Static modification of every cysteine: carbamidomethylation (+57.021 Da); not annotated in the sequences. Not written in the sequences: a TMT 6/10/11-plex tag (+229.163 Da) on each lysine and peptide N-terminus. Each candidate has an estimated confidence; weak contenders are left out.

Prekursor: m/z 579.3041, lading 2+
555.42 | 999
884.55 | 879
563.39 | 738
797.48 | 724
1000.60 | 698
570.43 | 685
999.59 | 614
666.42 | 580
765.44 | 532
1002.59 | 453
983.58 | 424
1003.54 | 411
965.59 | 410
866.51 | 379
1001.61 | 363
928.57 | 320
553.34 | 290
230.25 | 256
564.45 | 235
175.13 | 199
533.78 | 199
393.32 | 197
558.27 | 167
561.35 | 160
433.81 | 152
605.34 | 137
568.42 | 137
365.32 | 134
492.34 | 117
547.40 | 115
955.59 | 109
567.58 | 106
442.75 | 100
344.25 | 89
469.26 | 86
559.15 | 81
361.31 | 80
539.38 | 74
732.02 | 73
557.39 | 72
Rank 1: YCLMSVR
Certainty: 0.99
Mods: only the fixed ones
Mass error: +0.1 ppm
Explained intensity: 47%
Stretches of unproven order: none
Labelled peaks: 175.13 (y1); 344.25 (y3-NH3); 361.31 (y3); 365.32 (a1); 393.32 (b1); 492.34 (y4); 553.34 (b2); 570.43 (precursor-H2O^2); 605.34 (y5); 666.42 (b3); 765.44 (y6); 797.48 (b4); 866.51 (b5-H2O); 884.55 (b5); 955.59 (a6); 965.59 (b6-H2O); 983.58 (b6)

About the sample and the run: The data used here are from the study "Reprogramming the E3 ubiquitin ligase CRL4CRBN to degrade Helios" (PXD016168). Sample source (organism): Homo sapiens. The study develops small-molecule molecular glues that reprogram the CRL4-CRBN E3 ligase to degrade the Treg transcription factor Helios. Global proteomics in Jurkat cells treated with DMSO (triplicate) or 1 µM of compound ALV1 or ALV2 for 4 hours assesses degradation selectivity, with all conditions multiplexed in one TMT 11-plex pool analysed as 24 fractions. Recorded for this sample: run type: fraction series; strain: Jurkat; material: cells; health: T-cell acute lymphoblastic leukemia cell line; time: 4 hours; tmt channels: vehicle (DMSO) x3, ALV1 1 µM, ALV2 1 µM; fraction: 13. Enzymatic digestion was performed using trypsin. Instrument: Orbitrap Fusion Lumos (fragmentation by CID). Low-resolution MS/MS; allow 0.5 m/z on fragment masses.